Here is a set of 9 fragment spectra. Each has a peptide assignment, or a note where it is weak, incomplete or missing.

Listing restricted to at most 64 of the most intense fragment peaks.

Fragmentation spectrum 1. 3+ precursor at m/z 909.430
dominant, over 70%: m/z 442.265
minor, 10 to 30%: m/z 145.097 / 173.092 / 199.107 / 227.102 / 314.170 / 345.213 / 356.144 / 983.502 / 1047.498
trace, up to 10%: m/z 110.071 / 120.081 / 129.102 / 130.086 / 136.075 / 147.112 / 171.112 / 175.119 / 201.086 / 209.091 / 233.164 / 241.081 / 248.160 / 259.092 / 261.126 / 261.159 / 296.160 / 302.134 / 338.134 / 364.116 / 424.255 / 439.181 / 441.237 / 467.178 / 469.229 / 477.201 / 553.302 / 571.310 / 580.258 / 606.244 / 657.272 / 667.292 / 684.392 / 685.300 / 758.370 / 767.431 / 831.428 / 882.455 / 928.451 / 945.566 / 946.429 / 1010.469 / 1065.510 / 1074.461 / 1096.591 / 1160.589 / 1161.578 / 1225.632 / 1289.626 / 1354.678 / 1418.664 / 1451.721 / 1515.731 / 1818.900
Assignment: FIASSC(cam)SAGHSVLVDEHGEVYTFGR isolated at M+1 [60%]; another sequence or form [40%]
Observed mass: 2725.268 Da (M+1 peak)
Fragment annotation:
mz,ion
110.071,immonium H
120.081,immonium F
136.075,immonium Y
175.119,y1
233.164,a2
261.159,b2
928.451,y8
1047.498,y9-H2O
1065.510,y9

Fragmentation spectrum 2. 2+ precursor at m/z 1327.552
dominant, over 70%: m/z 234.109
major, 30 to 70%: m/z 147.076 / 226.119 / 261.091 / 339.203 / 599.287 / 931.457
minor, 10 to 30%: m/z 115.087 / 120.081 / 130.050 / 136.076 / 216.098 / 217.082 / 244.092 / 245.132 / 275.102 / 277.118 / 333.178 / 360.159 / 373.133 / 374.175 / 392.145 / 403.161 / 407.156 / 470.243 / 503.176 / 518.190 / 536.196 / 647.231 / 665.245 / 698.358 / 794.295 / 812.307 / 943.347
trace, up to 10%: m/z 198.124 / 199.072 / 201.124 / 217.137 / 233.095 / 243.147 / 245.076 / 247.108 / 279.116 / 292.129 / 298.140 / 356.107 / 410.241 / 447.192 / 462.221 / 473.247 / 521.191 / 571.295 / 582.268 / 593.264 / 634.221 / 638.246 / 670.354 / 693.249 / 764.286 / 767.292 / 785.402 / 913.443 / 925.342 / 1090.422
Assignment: EYQDEFM(ox)FNDGSGDAPQLMEVSQ isolated at M+1 [45%]; EYQDEFMFNDGSGDAPQLM(ox)EVSQ isolated at M+1 [35%]; EYQDEFMFNDGSGDAP(ox)QLMEVSQ isolated at M+1 [5%]; another sequence or form [15%]
Same sequence; the site is what is uncertain.
Observed mass: 2653.089 Da (M+1 peak)
Fragment annotation (best match):
mz,ion
120.081,immonium F
130.050,y1-NH3
136.076,immonium Y
147.076,y1
198.124,internal-PQ-CO
216.098,y2-H2O
217.082,y2-NH3
217.137,internal-LM-CO
226.119,internal-PQ
233.095,internal-ME-CO
234.109,y2
244.092,internal-QD
245.076,internal-DE
245.132,internal-LM
261.091,internal-ME
275.102,b2-H2O
277.118,internal-EF
292.129,internal-YQ
333.178,y3
339.203,internal-PQL
360.159,internal-MEV
374.175,internal-LME
392.145,internal-DEF
403.161,b3-H2O
407.156,internal-YQD
410.241,internal-APQL
447.192,internal-MEVS
462.221,y4
470.243,internal-PQLM
473.247,internal-LMEV
518.190,b4-H2O
536.196,b4
593.264,y5
599.287,internal-PQLME
647.231,b5-H2O
665.245,b5
698.358,internal-PQLMEV
794.295,b6-H2O
812.307,b6
913.443,y8-H2O
931.457,y8

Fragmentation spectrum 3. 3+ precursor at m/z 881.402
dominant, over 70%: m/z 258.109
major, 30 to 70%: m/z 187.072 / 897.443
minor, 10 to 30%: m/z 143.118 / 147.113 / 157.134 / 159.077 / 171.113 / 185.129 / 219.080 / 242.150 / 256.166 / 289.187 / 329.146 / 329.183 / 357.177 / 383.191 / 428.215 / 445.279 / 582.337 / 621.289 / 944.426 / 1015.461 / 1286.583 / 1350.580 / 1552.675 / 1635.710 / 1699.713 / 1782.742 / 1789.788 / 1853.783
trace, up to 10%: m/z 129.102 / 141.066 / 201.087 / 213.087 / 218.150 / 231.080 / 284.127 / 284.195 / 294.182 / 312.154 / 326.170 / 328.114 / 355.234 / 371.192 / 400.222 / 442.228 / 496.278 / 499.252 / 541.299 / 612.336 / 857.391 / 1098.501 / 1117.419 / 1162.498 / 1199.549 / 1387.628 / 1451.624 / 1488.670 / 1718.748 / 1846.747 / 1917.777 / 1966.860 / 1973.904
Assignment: GEAVALAIAMM(diox)TTSTM(ox)ASC(cam)DHGVAAK [55%]; GEAVALAIAM(diox)MTTSTM(ox)ASC(cam)DHGVAAK [35%]
Same sequence; the site is what is uncertain.
Observed mass: 2641.184 Da
Fragment annotation (best match):
mz,ion
129.102,y1-H2O
143.118,internal-AV-CO
147.113,y1
157.134,internal-AL-CO
159.077,a2
171.113,internal-AV
185.129,internal-AL
187.072,b2
201.087,internal-EA
218.150,y2
219.080,internal-M(ox)A
242.150,internal-AVA
256.166,internal-ALA
258.109,b3
284.195,internal-VAL
289.187,y3
329.183,a4
355.234,internal-AVAL
357.177,b4
371.192,internal-EAVA
400.222,a5
428.215,b5
445.279,y5
541.299,b6
582.337,y6
612.336,b7
857.391,y8
944.426,y9
1015.461,y10
1098.501,y11-CH4SO
1162.498,y11
1199.549,y12-CH4SO
1286.583,y13-CH4SO
1350.580,y13
1387.628,y14-CH4SO
1451.624,y14
1488.670,y15-CH4SO
1552.675,y15
1782.742,y17-CH4SO
1846.747,y17
1853.783,y18-CH4SO
1917.777,y18
1966.860,y19-CH4SO

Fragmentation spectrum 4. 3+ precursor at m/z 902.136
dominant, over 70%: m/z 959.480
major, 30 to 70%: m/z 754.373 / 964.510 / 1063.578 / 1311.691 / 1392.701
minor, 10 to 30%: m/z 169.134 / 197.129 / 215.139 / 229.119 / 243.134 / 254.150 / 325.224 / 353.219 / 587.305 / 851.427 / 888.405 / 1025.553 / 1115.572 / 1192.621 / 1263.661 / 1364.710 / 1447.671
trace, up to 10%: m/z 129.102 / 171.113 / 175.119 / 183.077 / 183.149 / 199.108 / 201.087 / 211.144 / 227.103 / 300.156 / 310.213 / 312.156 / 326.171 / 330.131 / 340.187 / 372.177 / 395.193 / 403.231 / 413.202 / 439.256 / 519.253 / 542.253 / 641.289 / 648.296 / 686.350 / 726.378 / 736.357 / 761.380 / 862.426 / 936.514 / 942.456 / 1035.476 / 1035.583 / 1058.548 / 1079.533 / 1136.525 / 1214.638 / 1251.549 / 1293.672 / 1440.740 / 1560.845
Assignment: REPEELPIVEAEPVGVPTLEQSER isolated at M+1 [99%]
Molecular formula: C117H191N31O42
Calculated monoisotopic mass: 2702.3763 Da
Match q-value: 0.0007
Observed mass: 2703.386 Da (M+1 peak)
Fragment annotation:
mz,ion
169.134,internal-PV-CO
171.113,internal-PT-CO
175.119,y1
183.077,internal-EA-H2O
183.149,internal-LP-CO
197.129,internal-PV
199.108,internal-PT
201.087,internal-EA
211.144,internal-LP
215.139,internal-TL
227.103,internal-EP
229.119,internal-VE
243.134,internal-EL
254.150,internal-PVG
300.156,internal-VEA
310.213,internal-PIV
326.171,internal-EPV
330.131,internal-EAE
340.187,internal-ELP
353.219,internal-PVGV
372.177,internal-EEL
439.256,internal-PIVE
519.253,y4
641.289,b5
648.296,y5
726.378,a6
736.357,b6-H2O
754.373,b6
761.380,y6
851.427,b7
862.426,y7
936.514,a8
942.456,y8-NH3
959.480,y8
964.510,b8
1035.583,a9
1058.548,y9
1063.578,b9
1115.572,y10
1192.621,b10
1214.638,y11
1263.661,b11
1293.672,y12-H2O
1311.691,y12
1364.710,a12
1392.701,b12
1440.740,y13

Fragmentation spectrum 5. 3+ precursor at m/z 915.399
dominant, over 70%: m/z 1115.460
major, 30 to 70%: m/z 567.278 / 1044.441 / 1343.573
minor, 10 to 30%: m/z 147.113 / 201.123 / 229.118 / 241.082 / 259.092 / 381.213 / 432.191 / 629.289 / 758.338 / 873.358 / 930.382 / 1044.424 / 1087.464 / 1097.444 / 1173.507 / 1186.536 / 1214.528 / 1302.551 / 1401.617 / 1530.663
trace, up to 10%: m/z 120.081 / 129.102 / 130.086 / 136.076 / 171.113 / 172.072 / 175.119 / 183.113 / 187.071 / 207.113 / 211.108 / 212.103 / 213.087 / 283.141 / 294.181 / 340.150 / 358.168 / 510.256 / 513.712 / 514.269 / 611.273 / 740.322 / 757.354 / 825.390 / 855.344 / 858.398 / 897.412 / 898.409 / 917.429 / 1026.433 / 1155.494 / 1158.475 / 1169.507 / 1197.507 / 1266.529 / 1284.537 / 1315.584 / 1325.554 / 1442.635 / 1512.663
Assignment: ERIDDEDGNAVEVEEEGTW(kyn)GESFK [90%]
Molecular formula: C114H170N30O49
Calculated monoisotopic mass: 2743.1733 Da
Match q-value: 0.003
Observed mass: 2743.175 Da
Fragment annotation:
mz,ion
120.081,immonium F
129.102,y1-H2O
130.086,y1-NH3
147.113,y1
171.113,internal-AV
172.072,internal-GN
187.071,internal-EG
201.123,internal-ID-CO
229.118,internal-ID
241.082,internal-EE-H2O
259.092,internal-EE
294.181,y2
381.213,y3
510.256,y4
513.712,b9-H2O(2+)
567.278,y5
611.273,b5-H2O
629.289,b5
740.322,b6-H2O
757.354,y6
758.338,b6
855.344,b7-H2O
858.398,y7
873.358,b7
897.412,y8-H2O
898.409,y8-H2O iso1
930.382,b8
1044.424,b9
1087.464,a10
1097.444,b10-H2O
1115.460,b10
1155.494,y10-H2O
1173.507,y10
1186.536,a11
1197.507,b11-NH3
1214.528,b11
1284.537,y11-H2O
1302.551,y11
1315.584,a12
1325.554,b12-H2O
1343.573,b12
1401.617,y12
1442.635,b13
1512.663,y13-H2O
1530.663,y13

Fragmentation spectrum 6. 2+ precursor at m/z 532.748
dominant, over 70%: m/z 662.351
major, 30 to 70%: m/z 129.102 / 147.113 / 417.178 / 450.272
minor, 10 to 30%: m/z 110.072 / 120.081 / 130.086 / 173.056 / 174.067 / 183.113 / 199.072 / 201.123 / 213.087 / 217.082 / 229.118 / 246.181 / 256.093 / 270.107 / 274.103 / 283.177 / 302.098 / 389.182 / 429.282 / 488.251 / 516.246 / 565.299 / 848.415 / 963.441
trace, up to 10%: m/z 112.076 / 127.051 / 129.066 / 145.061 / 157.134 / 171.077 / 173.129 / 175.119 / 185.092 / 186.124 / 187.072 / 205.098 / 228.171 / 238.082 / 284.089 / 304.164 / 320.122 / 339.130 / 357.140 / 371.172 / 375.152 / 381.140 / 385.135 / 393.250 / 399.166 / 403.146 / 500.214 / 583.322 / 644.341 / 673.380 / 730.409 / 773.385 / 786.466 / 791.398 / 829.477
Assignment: TN(deam)GEPDGFVK [99%]
Molecular formula: C46H69N11O18
Calculated monoisotopic mass: 1063.4822 Da
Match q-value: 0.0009
Observed mass: 1063.481 Da
Fragment annotation:
mz,ion
120.081,immonium F
129.102,y1-H2O
130.086,y1-NH3
145.061,internal-N(deam)G-CO
147.113,y1
173.056,internal-N(deam)G
185.092,internal-PD-CO
187.072,internal-GE
199.072,b2-H2O
205.098,internal-GF
213.087,internal-PD
217.082,b2
228.171,y2-H2O
246.181,y2
256.093,b3-H2O
270.107,internal-PDG
274.103,b3
284.089,internal-N(deam)GE-H2O
302.098,internal-N(deam)GE
304.164,internal-GFV
320.122,internal-DGF
375.152,a4
385.135,b4-H2O
393.250,y3
403.146,b4
417.178,internal-PDGF
450.272,y4
516.246,internal-PDGFV
565.299,y5
644.341,y6-H2O
662.351,y6
773.385,y7-H2O
791.398,y7
848.415,y8
963.441,y9

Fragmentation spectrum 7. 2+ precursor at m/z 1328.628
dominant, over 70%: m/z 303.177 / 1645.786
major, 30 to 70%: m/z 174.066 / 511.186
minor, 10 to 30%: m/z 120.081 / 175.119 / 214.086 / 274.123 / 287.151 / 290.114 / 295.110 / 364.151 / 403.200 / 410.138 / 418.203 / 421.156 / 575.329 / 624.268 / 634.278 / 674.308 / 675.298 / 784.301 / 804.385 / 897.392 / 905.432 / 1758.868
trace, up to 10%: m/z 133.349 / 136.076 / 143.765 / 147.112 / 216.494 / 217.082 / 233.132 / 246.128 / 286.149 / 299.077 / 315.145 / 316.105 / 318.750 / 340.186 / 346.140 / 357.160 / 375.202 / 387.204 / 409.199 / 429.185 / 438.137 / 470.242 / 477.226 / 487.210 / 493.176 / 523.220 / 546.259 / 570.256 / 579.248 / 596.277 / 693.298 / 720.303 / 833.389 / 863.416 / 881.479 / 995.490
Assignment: TDFM(ox)IC(cam)LIPELC(cam)QLTGLTDDQR isolated at M+1 [99%]
Molecular formula: C112H183N29O39S3
Calculated monoisotopic mass: 2654.2390 Da
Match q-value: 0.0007
Observed mass: 2655.241 Da (M+1 peak)
Fragment annotation:
mz,ion
120.081,immonium F
175.119,y1
217.082,b2
246.128,internal-IC(cam)-CO
274.123,internal-IC(cam)
286.149,y2-NH3
295.110,internal-FM(ox)
303.177,y2
340.186,internal-IPE
346.140,b3-H2O
364.151,b3
387.204,internal-IC(cam)L
410.138,internal-DFM(ox)
418.203,y3
421.156,internal-M(ox)IC(cam)
493.176,b4-H2O
511.186,b4
523.220,internal-DFM(ox)I
596.277,a5
624.268,b5
634.278,y5
720.303,b6-CH4SO
784.301,b6
804.385,y7
833.389,b7-CH4SO
897.392,b7
905.432,y8
1645.786,y14
1758.868,y15

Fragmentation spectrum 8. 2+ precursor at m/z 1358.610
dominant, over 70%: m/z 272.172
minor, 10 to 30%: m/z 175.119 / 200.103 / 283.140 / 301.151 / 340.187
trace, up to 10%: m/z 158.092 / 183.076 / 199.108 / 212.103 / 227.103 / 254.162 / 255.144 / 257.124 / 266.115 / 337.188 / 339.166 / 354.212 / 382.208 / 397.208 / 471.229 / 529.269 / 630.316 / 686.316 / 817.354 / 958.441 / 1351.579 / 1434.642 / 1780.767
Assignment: AQTVPELMSQMFNSQNM(ox)MTAADPR isolated at M+2 [40%]; AQTVPELMSQMFNSQNMM(ox)TAADPR isolated at M+2 [40%]; another sequence or form [20%]
Same sequence; the site is what is uncertain.
Observed mass: 2715.205 Da (M+2 peak)
Fragment annotation (best match):
mz,ion
158.092,y1-NH3
175.119,y1
183.076,b2-NH3
199.108,internal-PE-CO
200.103,b2
227.103,internal-PE
254.162,y2-H2O
255.144,y2-NH3
272.172,y2
283.140,b3-H2O
301.151,b3
340.187,internal-PEL
382.208,b4-H2O
471.229,internal-PELM
529.269,y5
630.316,y6
686.316,internal-PELMSQ
958.441,y9-CH4SO
1351.579,y12
1434.642,y13-CH4SO
1780.767,y16-CH4SO

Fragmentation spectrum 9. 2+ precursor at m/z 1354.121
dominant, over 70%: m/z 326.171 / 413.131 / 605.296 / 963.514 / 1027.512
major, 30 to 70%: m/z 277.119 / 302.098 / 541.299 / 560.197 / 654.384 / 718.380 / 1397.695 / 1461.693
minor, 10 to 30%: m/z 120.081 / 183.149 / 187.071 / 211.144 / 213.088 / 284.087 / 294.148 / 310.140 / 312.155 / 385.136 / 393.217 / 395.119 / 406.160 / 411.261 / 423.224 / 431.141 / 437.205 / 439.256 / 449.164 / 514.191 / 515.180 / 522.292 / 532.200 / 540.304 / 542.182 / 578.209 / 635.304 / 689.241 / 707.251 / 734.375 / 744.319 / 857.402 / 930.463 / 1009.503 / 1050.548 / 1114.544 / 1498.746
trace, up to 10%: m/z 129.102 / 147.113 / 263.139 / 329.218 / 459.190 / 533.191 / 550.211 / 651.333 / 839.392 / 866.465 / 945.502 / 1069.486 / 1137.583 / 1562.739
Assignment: EN(deam)GEFEPLDLTPYSSPPDLPDVM(ox)K [95%]
Molecular formula: C120H179N25O44S
Calculated monoisotopic mass: 2706.2258 Da
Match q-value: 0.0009
Observed mass: 2706.227 Da
Fragment annotation:
mz,ion
120.081,immonium F
129.102,y1-H2O
147.113,y1
183.149,internal-PL-CO
187.071,internal-GE
211.144,internal-PL
213.088,internal-PD
277.119,y2-NH3
284.087,b3-H2O
294.148,y2
302.098,b3
310.140,internal-PPD
312.155,internal-PDV
326.171,internal-PLD
329.218,y3-CH4SO
393.217,y3
406.160,internal-EFE
413.131,b4-H2O
423.224,internal-PPDL
431.141,b4
439.256,internal-PLDL
449.164,internal-N(deam)GEF
459.190,internal-PDVM(ox)
540.304,internal-PLDLT
541.299,y5-CH4SO
550.211,a5
560.197,b5-H2O
578.209,b5
605.296,y5
635.304,internal-PPDLPD
654.384,y6-CH4SO
689.241,b6-H2O
707.251,b6
718.380,y6
866.465,y8-CH4SO
930.463,y8
963.514,y9-CH4SO
1009.503,y9-H2O
1027.512,y9
1050.548,y10-CH4SO
1114.544,y10
1137.583,y11-CH4SO
1397.695,y13-CH4SO
1461.693,y13
1498.746,y14-CH4SO
1562.739,y14

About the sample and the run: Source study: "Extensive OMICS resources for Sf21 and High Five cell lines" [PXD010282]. The study covers Spodoptera frugiperda and Trichoplusia ni. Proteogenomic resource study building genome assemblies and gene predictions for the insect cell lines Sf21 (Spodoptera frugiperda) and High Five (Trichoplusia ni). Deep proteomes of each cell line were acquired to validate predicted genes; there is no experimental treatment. Enzymatic digestion was performed using trypsin. Where isotope peaks gave a fragment's charge, it was converted to its singly charged m/z.